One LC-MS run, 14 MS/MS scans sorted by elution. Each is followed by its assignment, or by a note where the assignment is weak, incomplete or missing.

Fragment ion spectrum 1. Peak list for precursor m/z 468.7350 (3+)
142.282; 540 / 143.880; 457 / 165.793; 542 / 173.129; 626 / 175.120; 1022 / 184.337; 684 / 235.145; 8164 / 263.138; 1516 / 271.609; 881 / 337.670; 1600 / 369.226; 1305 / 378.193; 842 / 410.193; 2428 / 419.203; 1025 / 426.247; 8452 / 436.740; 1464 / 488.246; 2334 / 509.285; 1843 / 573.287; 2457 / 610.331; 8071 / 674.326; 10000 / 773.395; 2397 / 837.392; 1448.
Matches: no peptide assigned

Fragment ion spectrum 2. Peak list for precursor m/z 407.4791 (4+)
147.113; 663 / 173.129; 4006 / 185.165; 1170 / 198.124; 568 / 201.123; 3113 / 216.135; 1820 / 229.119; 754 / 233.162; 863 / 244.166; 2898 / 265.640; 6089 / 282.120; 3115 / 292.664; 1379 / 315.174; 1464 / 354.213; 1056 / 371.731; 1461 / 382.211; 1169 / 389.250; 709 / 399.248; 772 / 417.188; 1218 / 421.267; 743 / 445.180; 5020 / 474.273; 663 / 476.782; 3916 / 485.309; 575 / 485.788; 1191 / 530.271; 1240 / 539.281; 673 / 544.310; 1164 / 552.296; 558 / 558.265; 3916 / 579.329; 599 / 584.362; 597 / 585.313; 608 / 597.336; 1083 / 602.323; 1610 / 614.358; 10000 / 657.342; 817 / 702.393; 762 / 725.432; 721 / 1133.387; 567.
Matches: {"DAVRTNGSVLQPLTR": "30%", "something else": "70%"}
Marked peaks:
ion	m/z
y3	389.25
y9-H2O²⁺	476.78
y9²⁺	485.79
y5-NH3	597.34
y5	614.36
b6	657.34

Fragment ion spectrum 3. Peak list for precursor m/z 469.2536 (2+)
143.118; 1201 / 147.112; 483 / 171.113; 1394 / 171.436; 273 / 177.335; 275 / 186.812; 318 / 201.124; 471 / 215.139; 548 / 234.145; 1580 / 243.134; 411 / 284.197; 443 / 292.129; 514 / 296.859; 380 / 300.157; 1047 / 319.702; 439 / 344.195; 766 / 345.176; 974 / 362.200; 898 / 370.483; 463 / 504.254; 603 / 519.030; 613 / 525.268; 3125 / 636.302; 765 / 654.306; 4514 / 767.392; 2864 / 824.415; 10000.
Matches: {"LGETFGVSK": "80%", "something else": "20%"}
Marked peaks:
ion	m/z
a2	143.12
y1	147.11
b2	171.11
y2	234.15
b3	300.16
y7	767.39
y8	824.42

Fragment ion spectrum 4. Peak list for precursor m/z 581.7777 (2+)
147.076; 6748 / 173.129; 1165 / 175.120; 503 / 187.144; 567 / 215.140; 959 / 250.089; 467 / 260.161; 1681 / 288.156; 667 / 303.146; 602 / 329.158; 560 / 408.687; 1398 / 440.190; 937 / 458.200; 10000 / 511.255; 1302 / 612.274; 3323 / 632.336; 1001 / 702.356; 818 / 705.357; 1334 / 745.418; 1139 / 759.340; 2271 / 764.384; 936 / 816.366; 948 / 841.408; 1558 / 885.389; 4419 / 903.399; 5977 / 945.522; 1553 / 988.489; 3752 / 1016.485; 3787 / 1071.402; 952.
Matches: no peptide assigned

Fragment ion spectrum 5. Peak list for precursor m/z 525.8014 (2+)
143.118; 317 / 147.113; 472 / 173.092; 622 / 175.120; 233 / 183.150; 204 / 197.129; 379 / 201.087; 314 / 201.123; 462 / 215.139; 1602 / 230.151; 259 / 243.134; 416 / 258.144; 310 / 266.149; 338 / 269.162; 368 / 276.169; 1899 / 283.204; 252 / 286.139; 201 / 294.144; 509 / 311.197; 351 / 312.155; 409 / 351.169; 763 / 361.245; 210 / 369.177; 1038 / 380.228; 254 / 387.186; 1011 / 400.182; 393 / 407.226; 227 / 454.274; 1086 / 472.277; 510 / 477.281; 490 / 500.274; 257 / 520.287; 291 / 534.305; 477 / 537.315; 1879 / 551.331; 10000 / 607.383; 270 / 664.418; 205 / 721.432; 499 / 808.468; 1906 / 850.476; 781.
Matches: no confident match

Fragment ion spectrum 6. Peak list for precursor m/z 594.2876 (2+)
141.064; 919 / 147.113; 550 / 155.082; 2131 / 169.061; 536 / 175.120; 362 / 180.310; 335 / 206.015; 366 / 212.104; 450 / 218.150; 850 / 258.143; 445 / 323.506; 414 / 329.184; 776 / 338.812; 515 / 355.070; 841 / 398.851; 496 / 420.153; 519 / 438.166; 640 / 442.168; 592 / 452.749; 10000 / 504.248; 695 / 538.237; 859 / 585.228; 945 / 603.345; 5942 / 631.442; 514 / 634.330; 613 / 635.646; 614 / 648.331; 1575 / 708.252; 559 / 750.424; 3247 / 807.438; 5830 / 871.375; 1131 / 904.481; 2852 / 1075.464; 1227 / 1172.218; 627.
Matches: not identified

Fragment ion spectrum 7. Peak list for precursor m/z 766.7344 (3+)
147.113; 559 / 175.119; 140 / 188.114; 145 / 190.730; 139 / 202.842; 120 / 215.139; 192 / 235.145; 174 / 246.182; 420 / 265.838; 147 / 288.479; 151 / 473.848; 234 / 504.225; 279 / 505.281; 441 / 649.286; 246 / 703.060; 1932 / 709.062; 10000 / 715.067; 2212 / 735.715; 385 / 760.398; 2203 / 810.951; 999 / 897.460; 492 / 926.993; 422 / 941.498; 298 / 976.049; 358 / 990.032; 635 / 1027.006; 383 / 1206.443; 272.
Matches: no peptide assigned

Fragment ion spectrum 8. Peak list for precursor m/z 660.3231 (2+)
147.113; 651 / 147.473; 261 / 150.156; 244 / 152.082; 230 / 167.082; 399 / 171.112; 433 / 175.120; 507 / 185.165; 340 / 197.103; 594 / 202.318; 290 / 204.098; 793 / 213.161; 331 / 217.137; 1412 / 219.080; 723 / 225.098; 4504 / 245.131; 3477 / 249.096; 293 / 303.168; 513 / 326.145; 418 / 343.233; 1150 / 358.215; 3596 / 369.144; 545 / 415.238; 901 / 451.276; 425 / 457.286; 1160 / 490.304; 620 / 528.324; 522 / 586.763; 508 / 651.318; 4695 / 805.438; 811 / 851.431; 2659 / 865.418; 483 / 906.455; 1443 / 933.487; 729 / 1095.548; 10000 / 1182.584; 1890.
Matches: unknown

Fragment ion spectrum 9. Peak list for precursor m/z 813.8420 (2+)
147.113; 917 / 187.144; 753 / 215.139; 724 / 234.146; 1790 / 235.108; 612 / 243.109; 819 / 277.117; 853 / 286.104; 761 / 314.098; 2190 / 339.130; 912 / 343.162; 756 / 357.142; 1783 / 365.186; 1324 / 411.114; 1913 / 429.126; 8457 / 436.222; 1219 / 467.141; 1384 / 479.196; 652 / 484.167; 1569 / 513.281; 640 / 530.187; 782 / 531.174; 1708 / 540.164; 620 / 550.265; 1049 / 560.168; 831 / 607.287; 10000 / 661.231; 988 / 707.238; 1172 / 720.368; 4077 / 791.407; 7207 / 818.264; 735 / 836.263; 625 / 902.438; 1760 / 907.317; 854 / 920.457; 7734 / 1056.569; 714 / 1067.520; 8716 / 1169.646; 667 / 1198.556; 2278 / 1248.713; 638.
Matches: no confident match

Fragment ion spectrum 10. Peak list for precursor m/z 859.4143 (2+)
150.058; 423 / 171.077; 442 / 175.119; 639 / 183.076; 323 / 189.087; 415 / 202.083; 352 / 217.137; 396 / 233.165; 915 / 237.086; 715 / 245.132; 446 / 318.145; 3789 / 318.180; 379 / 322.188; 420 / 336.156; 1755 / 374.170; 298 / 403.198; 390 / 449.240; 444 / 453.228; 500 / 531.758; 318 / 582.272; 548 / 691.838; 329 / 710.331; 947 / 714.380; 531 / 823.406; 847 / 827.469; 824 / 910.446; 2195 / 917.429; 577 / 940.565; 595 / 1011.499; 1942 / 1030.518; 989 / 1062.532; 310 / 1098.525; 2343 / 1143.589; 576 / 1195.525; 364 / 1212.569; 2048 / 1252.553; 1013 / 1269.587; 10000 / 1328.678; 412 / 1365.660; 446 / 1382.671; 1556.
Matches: no reliable match

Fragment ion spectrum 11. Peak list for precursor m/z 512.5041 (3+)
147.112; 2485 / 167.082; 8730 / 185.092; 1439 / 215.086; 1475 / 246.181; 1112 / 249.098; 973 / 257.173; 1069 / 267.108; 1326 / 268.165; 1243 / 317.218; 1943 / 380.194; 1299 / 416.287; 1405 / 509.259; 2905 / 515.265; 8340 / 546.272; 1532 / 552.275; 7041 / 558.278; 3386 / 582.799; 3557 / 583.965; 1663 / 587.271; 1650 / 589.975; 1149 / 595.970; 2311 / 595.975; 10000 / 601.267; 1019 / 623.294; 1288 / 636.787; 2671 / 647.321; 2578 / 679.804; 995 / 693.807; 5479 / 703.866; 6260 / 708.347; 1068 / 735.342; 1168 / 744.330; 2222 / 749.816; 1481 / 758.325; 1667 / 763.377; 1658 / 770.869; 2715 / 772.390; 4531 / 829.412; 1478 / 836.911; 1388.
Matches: no reliable match

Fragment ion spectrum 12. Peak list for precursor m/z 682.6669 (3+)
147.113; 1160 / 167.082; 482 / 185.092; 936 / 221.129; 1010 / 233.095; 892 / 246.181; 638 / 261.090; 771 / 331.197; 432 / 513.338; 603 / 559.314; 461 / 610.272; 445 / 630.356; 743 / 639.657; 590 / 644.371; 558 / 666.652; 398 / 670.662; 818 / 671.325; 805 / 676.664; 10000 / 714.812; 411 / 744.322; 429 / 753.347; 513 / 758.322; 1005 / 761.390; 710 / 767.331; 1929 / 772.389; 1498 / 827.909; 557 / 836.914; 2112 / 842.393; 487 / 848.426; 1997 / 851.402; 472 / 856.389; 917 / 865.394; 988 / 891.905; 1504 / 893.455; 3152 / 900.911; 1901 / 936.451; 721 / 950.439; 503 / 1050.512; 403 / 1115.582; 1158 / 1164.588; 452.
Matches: no confident match

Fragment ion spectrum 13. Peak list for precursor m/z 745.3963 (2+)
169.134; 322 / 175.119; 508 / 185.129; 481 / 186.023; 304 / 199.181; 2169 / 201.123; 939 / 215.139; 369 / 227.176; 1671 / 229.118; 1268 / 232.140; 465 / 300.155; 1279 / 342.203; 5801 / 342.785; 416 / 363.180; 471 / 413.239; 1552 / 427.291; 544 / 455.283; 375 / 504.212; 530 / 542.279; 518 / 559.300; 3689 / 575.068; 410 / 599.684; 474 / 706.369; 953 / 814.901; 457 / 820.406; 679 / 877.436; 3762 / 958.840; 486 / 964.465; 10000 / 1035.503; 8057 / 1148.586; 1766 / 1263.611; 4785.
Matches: no reliable match

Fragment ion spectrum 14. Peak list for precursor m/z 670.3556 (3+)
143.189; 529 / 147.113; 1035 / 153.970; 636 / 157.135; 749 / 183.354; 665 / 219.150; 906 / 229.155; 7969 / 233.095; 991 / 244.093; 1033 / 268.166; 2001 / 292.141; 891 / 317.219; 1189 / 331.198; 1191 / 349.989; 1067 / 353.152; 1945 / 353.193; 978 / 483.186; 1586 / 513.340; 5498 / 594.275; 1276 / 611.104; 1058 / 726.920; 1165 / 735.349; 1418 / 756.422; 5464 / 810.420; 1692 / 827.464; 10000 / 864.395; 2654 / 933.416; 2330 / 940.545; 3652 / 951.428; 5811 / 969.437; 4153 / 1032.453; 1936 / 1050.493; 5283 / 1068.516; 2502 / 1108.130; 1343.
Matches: no reliable match
Some peaks fit a peptide that may have been co-isolated: EMLEHLESVLANEPVAVK/3 at m/z 670.02, with y1 147.11, y3 317.22, y5 513.34, y7 756.42, y8 827.46, y9 940.55, b8 969.44

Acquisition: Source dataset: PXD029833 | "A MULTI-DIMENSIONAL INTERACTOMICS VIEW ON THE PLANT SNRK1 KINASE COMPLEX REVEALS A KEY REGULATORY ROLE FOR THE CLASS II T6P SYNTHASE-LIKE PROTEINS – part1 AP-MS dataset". The sample was sourced from Arabidopsis thaliana. The digestion used trypsin.